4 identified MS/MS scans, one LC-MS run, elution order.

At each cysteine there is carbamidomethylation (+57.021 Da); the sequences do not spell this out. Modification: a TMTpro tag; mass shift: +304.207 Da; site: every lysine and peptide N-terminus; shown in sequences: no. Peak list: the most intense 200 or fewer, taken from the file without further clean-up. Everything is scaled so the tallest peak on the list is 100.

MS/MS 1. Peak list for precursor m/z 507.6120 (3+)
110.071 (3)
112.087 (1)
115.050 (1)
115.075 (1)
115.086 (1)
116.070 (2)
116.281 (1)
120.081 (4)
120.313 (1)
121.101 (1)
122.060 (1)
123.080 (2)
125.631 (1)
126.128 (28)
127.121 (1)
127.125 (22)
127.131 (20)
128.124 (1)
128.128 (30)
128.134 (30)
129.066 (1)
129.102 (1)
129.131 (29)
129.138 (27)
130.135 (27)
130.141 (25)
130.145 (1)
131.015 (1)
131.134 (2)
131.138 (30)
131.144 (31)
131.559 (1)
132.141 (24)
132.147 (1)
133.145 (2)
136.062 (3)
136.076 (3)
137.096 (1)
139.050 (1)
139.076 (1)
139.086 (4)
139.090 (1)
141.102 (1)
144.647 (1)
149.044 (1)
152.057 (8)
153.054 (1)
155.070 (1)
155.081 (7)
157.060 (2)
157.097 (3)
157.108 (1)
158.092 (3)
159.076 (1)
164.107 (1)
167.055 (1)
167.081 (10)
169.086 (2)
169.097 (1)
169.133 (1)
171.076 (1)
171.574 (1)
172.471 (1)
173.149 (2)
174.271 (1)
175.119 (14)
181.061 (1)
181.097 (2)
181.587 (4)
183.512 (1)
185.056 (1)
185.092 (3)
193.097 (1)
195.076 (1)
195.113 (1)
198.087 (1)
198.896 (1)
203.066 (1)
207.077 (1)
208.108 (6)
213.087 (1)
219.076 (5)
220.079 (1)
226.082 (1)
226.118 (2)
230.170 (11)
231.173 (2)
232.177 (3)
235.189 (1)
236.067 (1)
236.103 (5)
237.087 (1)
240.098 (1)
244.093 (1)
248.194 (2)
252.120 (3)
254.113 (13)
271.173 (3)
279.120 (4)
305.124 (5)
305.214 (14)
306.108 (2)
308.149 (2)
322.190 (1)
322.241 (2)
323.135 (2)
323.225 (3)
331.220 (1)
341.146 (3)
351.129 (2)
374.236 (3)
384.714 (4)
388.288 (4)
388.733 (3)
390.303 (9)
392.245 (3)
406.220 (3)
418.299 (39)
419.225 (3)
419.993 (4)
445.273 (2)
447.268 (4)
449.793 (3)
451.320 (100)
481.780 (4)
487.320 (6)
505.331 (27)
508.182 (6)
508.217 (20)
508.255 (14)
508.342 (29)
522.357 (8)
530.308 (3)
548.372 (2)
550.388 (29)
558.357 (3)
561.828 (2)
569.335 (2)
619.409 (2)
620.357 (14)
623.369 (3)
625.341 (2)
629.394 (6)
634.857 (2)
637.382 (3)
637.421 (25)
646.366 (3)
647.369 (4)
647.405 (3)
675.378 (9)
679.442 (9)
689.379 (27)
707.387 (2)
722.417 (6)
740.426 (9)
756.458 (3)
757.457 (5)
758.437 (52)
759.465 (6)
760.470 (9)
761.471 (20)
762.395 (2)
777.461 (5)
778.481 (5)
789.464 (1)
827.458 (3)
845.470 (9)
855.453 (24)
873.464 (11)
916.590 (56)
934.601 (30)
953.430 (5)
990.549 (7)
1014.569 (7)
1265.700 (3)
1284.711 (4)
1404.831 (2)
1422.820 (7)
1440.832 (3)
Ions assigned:
y1	451.320
b1	418.299
tag reporter	131.144
tag reporter	128.134
tag reporter	131.138
tag reporter	128.128
tag reporter	129.131
y2	550.388
tag reporter	126.128
b2	505.331
tag reporter	130.135
b4-H3PO4	689.379
tag reporter	129.138
tag reporter	130.141
y3	637.421
tag reporter	132.141
tag reporter	127.125
tag reporter	127.131
cleaved tag	305.214
b3	620.357
b6-H3PO4	873.464
a1	390.303
b2-H2O	487.320
b6-H2O	953.430
tag reporter	133.145
y3-H2O	619.409
tag reporter	131.134
tag reporter	127.121
tag reporter	132.147
tag reporter	128.124
tag reporter	130.145
Sequence: LSDS(+79.97)PSVK (confidence 98%)
Monoisotopic mass: 1519.8144 Da
Bond coverage: 6 of 7
Taxon: Mus musculus
Residues whose order the peaks leave open: S4-P5

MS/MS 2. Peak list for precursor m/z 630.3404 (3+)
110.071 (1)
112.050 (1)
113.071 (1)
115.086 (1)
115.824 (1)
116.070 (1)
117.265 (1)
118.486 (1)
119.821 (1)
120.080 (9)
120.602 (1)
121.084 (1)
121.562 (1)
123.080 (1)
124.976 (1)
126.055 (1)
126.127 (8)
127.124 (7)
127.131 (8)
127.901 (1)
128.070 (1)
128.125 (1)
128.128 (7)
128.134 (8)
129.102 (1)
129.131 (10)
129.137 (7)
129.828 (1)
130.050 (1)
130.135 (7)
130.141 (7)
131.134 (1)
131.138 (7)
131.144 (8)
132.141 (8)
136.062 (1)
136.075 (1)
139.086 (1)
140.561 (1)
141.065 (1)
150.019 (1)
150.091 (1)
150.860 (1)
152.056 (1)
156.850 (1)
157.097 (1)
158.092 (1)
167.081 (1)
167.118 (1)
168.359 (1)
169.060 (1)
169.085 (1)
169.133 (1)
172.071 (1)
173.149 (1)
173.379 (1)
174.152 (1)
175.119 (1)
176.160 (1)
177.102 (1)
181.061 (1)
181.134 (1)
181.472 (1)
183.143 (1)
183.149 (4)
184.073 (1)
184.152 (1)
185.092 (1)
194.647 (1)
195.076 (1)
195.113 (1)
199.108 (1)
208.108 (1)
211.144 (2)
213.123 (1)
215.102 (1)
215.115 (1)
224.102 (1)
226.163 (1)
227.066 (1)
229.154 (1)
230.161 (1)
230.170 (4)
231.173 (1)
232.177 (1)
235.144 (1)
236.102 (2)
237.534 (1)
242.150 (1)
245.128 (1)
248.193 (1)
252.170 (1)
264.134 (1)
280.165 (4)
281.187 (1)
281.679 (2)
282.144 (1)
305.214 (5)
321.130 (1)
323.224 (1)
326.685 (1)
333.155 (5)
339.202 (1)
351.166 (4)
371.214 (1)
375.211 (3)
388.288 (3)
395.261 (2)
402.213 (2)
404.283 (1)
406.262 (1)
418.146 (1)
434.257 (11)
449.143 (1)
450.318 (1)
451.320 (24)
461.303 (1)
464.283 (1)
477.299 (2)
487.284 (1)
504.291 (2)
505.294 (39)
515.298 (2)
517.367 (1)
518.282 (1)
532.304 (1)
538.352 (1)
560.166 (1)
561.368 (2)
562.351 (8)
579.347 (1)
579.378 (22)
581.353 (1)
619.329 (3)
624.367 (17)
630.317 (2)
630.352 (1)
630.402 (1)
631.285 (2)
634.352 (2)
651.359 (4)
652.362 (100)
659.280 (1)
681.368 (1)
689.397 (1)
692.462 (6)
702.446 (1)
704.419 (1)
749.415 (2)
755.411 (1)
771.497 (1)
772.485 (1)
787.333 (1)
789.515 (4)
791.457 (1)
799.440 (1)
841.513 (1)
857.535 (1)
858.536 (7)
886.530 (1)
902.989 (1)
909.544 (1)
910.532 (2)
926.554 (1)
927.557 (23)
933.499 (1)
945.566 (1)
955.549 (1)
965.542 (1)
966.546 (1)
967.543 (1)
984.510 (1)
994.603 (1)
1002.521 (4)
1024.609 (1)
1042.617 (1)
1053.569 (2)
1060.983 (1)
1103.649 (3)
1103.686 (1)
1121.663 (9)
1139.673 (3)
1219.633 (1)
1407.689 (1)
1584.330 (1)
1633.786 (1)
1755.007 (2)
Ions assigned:
b3	652.362
b2	505.294
y1	451.320
y2	579.378
a3	624.367
b1	434.257
tag reporter	129.131
immonium F	120.080
y2-NH3	562.351
tag reporter	132.141
tag reporter	128.134
tag reporter	127.131
tag reporter	131.144
tag reporter	126.127
tag reporter	130.135
tag reporter	131.138
y5-H3PO4	858.536
tag reporter	128.128
tag reporter	127.124
tag reporter	130.141
tag reporter	129.137
y3	692.462
cleaved tag	305.214
y4	789.515
b7-H3PO4	1002.521
internal-PL-CO	183.149
y8++	619.329
y8-H3PO4	1139.673
a2	477.299
b3-H2O	634.352
y2-H2O	561.368
y4++	395.261
y2-NH3++	281.679
internal-PL	211.144
b4	749.415
internal-PP	195.113
a1	406.262
internal-PP-CO	167.118
internal-PS-H2O	167.081
internal-PPS	282.144
internal-PPSS(+79.97)	449.143
internal-PPSS(+79.97)PL	659.280
y8-H2O	1219.633
internal-PLQ	339.202
internal-PPS-H2O	264.134
b2-H2O	487.284
y6-H3PO4	945.566
immonium F M+1	121.084
b6	933.499
y4-NH3	772.485
internal-PS	185.092
y7-H3PO4	1042.617
tag reporter	131.134
internal-LQ	242.150
tag reporter	128.125
y1++	226.163
internal-PL-CO M+1	184.152
internal-FP	245.128
internal-PS-CO	157.097
Sequence: EAFPPSS(+79.97)PLQK (confidence 90%) / EAFPPS(+79.97)SPLQK (confidence 10%)
Too few site-determining ions to place the modification firmly.
Monoisotopic mass: 1887.9993 Da
Bond coverage: 9 of 10
Taxon: Mus musculus
Residues whose order the peaks leave open: P5-S6

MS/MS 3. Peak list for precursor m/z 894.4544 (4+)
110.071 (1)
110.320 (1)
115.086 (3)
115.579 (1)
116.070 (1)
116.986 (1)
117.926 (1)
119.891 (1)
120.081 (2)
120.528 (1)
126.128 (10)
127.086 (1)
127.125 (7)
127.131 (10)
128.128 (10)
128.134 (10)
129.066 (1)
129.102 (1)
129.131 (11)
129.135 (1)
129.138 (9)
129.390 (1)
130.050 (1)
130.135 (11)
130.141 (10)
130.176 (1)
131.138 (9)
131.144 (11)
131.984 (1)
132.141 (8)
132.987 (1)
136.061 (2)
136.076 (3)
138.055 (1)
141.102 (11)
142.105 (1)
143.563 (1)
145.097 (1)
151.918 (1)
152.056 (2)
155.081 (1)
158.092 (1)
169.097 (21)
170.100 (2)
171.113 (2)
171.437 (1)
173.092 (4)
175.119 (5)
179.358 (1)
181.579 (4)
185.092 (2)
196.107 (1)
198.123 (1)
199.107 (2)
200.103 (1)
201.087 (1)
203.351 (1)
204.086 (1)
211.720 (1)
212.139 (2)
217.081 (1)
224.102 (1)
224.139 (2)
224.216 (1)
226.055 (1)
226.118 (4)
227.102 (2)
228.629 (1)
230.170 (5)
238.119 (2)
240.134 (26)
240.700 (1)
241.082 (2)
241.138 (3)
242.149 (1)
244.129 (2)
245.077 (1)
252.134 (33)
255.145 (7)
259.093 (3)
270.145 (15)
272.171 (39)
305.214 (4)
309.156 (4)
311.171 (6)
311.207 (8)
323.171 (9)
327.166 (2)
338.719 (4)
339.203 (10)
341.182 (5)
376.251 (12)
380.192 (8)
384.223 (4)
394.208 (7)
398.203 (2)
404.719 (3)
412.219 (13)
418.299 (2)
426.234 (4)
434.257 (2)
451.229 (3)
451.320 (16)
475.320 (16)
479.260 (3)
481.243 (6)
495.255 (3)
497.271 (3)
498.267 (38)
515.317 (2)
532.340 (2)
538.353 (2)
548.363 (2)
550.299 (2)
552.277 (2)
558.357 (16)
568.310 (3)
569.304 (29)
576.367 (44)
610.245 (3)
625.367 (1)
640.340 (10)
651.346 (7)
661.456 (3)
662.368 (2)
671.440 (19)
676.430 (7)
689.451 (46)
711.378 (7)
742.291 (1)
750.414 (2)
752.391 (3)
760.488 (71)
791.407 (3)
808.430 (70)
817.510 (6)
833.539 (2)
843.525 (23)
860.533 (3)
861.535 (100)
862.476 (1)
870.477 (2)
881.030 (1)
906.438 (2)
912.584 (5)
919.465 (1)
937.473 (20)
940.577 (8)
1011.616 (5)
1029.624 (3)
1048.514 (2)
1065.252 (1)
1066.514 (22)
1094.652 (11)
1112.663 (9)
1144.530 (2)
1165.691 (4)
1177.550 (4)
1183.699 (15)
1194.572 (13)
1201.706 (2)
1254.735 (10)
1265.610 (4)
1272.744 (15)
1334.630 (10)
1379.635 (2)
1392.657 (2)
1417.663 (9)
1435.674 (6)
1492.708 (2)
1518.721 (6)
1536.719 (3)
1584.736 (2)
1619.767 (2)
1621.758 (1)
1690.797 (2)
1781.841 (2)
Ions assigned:
b6	861.535
b5	760.488
y8	808.430
b4	689.451
b3	576.367
y2	272.171
y4	498.267
internal-ATP-H2O	252.134
y5	569.304
internal-AAP	240.134
b6-H2O	843.525
y10	1066.514
internal-PA	169.097
y9	937.473
b4-H2O	671.440
b3-H2O	558.357
b2	475.320
b10-H2O	1183.699
b11	1272.744
internal-ATP	270.145
y11	1194.572
internal-PATAA	412.219
b1	376.251
tag reporter	130.135
tag reporter	129.131
internal-PA-CO	141.102
tag reporter	131.144
y6	640.340
b11-H2O	1254.735
tag reporter	128.128
tag reporter	126.128
tag reporter	127.131
tag reporter	130.141
internal-PAAV	339.203
tag reporter	128.134
y13-H3PO4	1334.630
tag reporter	131.138
b9-H2O	1112.663
tag reporter	129.138
tag reporter	132.141
b7-H2O	940.577
tag reporter	127.125
y2-NH3	255.145
y7	711.378
y4-NH3	481.243
internal-AAPA	311.171
y14-H3PO4	1435.674
internal-ATPA	341.182
y1	175.119
b8-H2O	1011.616
y12	1265.610
internal-AT	173.092
internal-ATA-H2O	226.118
y11-NH3	1177.550
internal-PAAVS	426.234
cleaved tag	305.214
b8	1029.624
y15-H3PO4	1536.719
a4	661.456
y8++	404.719
y8-NH3	791.407
internal-AAP M+1	241.138
internal-PAAVSA	497.271
internal-EE	259.093
internal-EP	227.102
internal-EE-H2O	241.082
internal-ATA	244.129
b10	1201.706
y10-H2O	1048.514
a6	833.539
internal-PA M+1	170.100
internal-AV	171.113
internal-TP	199.107
y5-NH3	552.277
y9-H2O	919.465
internal-AT-H2O	155.081
y1-NH3	158.092
internal-PA-CO M+1	142.105
internal-AT-CO	145.097
internal-AAV	242.149
internal-AQ	200.103
tag reporter	129.135
Sequence: AVTIATPATAAPAAVSAATTTS(+79.97)AQEEPAAAPEPR (confidence 85%) / AVTIATPATAAPAAVSAATTT(+79.97)SAQEEPAAAPEPR (confidence 10%)
Too few site-determining ions to place the modification firmly.
Monoisotopic mass: 3573.7888 Da
Bond coverage: 20 of 33
Taxon: Mus musculus
Residues whose order the peaks leave open: P7-A8, T9-A10, P12-S22, P31-E32

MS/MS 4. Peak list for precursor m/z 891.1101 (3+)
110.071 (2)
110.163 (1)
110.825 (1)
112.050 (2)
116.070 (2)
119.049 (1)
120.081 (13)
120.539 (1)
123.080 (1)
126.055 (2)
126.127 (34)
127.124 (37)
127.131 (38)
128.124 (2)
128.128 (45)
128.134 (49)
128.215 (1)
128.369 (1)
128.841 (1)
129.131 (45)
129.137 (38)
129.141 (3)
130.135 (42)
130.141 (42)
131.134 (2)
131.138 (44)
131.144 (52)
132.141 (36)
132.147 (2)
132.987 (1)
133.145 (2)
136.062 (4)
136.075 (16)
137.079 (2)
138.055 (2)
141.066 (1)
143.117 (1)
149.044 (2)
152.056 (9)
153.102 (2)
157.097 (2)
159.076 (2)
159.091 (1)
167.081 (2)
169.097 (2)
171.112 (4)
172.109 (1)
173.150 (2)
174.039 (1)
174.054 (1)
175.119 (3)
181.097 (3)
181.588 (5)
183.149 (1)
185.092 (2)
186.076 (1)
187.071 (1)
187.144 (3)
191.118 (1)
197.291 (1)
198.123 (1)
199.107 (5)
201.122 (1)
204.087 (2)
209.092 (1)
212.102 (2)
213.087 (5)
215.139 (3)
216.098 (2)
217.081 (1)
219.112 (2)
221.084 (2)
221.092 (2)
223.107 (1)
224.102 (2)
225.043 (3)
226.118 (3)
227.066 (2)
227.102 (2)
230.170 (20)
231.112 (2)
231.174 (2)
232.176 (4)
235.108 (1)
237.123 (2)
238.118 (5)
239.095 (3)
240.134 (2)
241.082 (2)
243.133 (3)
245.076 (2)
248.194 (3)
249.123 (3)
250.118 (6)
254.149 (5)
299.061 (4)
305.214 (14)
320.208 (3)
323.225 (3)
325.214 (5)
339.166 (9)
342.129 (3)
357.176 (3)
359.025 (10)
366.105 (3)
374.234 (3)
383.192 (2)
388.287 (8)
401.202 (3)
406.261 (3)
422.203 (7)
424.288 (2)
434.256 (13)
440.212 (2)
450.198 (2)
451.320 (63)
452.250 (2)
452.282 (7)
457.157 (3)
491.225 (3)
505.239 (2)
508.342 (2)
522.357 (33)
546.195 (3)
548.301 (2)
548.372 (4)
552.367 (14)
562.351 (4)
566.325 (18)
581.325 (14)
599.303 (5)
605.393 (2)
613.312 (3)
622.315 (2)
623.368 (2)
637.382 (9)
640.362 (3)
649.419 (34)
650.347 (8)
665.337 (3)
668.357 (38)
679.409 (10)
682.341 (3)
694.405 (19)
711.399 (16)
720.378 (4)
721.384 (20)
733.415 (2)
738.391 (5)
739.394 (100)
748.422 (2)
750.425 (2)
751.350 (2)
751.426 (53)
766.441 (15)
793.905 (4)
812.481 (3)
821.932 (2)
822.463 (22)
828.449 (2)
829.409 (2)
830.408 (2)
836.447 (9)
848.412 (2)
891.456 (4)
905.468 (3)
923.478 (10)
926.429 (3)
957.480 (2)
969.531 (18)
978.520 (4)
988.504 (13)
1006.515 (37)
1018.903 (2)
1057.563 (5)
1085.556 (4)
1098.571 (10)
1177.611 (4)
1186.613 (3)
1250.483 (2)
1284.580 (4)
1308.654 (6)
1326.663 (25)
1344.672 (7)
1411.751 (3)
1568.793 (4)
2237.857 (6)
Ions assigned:
b4	739.394
y1	451.320
y5	751.426
tag reporter	131.144
tag reporter	128.134
tag reporter	128.128
tag reporter	129.131
tag reporter	131.138
tag reporter	130.135
tag reporter	130.141
tag reporter	129.137
tag reporter	127.131
b3	668.357
tag reporter	127.124
b7-H3PO4	1006.515
tag reporter	132.141
tag reporter	126.127
y2	522.357
y6	822.463
b4-H2O	721.384
y4	694.405
y7	969.531
a4	711.399
cleaved tag	305.214
b2	581.325
immonium F	120.081
b1	434.256
y8	1098.571
b6	923.478
y3	637.382
b5	836.447
b3-H2O	650.347
internal-PTGTLE	599.303
internal-PT	199.107
internal-PT-CO	171.112
b9-H2O	1284.580
internal-PT-H2O	181.097
internal-TL-CO	187.144
a3	640.362
internal-PST(+79.97)	366.105
internal-LE	243.133
tag reporter	129.141
internal-PTGT	357.176
internal-GTLE	401.202
b6-H2O	905.468
internal-TL	215.139
a1	406.261
internal-PS-H2O	167.081
internal-AP	169.097
tag reporter	131.134
y5-H2O	733.415
internal-PS	185.092
tag reporter	133.145
internal-FA	219.112
tag reporter	128.124
tag reporter	132.147
internal-PS-CO	157.097
internal-SA	159.076
internal-DA	187.071
internal-FS	235.108
internal-FA-CO	191.118
internal-SA-H2O	141.066
Sequence: EFSAPST(+79.97)PTGTLEFAGGDAK (confidence 90%)
Monoisotopic mass: 2670.3075 Da
Bond coverage: 14 of 19
Taxon: Mus musculus
Residues whose order the peaks leave open: T7-L12

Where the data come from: The sample was sourced from Mus musculus. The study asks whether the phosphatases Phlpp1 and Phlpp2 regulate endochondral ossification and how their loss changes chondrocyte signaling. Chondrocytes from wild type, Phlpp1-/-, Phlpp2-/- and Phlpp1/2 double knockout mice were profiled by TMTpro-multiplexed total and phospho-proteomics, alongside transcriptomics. Recorded for this sample: material: chondrocytes; extract: phosphopeptide enriched (Fe-NTA); fraction: 10. Protease: trypsin. Which instrument? Orbitrap Fusion Lumos.